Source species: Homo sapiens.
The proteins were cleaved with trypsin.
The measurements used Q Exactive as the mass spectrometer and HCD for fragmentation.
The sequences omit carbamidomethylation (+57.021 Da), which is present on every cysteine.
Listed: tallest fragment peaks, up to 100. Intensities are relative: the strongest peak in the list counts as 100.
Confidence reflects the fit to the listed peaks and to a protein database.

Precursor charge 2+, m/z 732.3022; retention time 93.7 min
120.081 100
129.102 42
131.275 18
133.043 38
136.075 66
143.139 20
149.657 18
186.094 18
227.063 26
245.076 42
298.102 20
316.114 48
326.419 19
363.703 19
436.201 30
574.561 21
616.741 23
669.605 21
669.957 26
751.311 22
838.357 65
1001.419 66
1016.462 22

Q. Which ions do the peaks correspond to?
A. 120.081 [imm F], 136.075 [imm Y], 1001.419 [y8], 838.357 [y7], 316.114 [b3], 245.076 [b2], 436.201 [y4], 227.063 [b2-H2O], 298.102 [b3-H2O]

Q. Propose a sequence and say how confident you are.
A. EDAFYSWESSKD
Match confidence: 0.99
Could also be: nothing close